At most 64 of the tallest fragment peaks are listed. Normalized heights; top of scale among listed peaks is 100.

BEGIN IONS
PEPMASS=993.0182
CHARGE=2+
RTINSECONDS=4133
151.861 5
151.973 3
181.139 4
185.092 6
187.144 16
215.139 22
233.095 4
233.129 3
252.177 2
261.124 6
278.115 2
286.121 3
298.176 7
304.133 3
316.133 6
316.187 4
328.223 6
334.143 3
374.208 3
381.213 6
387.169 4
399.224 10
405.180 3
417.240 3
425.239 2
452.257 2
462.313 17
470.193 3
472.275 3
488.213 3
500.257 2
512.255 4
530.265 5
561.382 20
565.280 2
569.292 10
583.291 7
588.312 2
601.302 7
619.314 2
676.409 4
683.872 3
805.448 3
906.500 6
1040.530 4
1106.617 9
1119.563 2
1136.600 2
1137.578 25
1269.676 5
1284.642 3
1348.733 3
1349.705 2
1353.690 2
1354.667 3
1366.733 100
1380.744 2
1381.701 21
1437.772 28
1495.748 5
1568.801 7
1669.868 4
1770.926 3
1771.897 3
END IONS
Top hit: TLTTMAPYLSTEDVPLAR[Label:13C(6)]
Reliability: 99%
Runners-up: none found
Modified residues: a heavy SILAC label on R18
Chemical formula: C81[13C]6H143N21O29S
Error: -3.2 ppm
Share of listed intensity explained: 69%
Backbone bonds with an ion: 14 of 17
Observed mass: 1984.022 Da
Interpreted peaks:
181.139,y1
187.144,a2
215.139,b2
233.095,internal-TM
233.129,internal-PY-CO
252.177,y2
261.124,internal-PY
286.121,internal-TMA-H2O
298.176,b3-H2O
304.133,internal-TMA
316.133,internal-TTM-H2O
316.187,b3
334.143,internal-TTM
374.208,internal-PYL
399.224,b4-H2O
405.180,internal-TTMA
417.240,b4
425.239,internal-DVPL
462.313,y4
530.265,b5-H2O
561.382,y5
601.302,b6-H2O
619.314,b6
676.409,y6
683.872,y12(2+)
805.448,y7
906.500,y8
1106.617,y10
1269.676,y11
1348.733,y12-H2O
1349.705,y12-NH3
1366.733,y12
1437.772,y13
1568.801,y14
1669.868,y15

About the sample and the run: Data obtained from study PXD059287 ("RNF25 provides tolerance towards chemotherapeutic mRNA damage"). Organism(s): Homo sapiens. Recorded for this sample: strain: HAP1; material: cells; dose: 5 µM; time: 4 hours; extract: diGly (ubiquitin remnant) peptide enrichment. Cleaved with trypsin. MS instrument: Q Exactive Plus | fragmentation: HCD.